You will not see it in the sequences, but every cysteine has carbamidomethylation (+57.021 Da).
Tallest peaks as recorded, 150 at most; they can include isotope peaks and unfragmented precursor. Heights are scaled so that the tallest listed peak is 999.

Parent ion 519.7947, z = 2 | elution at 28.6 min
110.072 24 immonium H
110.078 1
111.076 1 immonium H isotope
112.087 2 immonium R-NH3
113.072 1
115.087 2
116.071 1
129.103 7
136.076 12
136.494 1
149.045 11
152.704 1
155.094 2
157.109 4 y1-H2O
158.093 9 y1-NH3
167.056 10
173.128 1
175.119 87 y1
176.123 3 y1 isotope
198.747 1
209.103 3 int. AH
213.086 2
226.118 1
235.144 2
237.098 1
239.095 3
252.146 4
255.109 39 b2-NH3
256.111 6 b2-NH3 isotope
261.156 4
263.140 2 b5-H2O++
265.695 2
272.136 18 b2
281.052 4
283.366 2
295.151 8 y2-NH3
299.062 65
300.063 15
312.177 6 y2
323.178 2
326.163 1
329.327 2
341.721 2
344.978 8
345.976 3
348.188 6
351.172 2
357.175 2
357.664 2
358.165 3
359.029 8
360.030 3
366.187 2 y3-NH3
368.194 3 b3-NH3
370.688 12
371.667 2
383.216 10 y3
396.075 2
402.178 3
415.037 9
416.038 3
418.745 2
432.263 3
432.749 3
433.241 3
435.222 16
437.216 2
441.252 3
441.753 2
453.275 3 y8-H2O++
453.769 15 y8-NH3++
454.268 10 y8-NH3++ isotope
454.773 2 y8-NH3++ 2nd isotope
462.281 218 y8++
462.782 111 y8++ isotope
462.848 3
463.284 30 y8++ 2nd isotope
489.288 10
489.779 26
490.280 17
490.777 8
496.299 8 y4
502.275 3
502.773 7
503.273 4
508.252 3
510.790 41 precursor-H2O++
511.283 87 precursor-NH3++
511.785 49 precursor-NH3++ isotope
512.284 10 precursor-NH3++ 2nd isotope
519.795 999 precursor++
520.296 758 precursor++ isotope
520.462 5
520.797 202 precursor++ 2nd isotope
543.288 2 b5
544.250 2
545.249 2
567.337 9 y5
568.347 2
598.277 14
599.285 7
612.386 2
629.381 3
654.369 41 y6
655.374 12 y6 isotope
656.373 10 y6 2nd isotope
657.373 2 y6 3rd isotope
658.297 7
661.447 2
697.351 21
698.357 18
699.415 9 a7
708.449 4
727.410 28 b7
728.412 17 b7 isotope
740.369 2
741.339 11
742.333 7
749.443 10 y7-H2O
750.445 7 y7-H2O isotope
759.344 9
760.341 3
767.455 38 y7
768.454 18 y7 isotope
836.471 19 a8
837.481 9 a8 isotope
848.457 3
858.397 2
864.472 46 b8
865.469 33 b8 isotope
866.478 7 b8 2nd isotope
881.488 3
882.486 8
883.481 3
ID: DRISAIAHR (99%)
Monoisotopic mass: 1037.5730 Da; Explained intensity: 86%; Backbone bonds with an ion: 8 of 8; Source protein: Glycerophosphodiester phosphodiesterase 1 (GDE1, Q9NZC3); Protein positions: 63-71; Species: Homo sapiens; Observed mass: 1037.575 Da

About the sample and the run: Sample from Homo sapiens. Peptides were produced with trypsin as the protease. Fragmentation: HCD.